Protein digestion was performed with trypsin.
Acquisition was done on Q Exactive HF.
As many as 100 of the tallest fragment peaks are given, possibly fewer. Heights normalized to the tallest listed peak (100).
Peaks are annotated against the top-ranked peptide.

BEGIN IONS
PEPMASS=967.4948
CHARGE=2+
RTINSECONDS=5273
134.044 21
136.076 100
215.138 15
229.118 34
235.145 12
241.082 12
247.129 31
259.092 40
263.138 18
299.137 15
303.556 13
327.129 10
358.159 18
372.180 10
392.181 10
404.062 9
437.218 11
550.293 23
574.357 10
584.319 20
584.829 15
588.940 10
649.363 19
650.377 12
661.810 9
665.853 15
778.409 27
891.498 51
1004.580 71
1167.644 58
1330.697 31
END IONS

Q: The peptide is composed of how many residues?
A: The peptide has 16 residues.

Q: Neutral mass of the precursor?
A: 1932.975 Da, where the mass equals 2 times (m/z − 1.00728).

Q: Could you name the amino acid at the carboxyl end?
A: Aspartate, written D.

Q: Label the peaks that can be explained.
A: 134.04 [y1]; 136.08 [immonium Y]; 229.12 [y2-H2O]; 235.15 [int. YV-CO]; 241.08 [int. EE-H2O]; 247.13 [y2]; 259.09 [int. EE]; 263.14 [int. YV]; 358.16 [y3-H2O]; 392.18 [int. YVE]; 437.22 [b4]; 550.29 [b5]; 584.32 [b10 2+]; 649.36 [b6]; 665.85 [b11 2+]; 778.41 [b7]; 891.50 [b8]; 1004.58 [b9]; 1167.64 [b10]; 1330.70 [b11]

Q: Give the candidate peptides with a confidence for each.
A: {"ADIHLVELLYYVEELD": "secure"}

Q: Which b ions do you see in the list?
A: b4, b5, b6, b7, b8, b9, b10 and b11.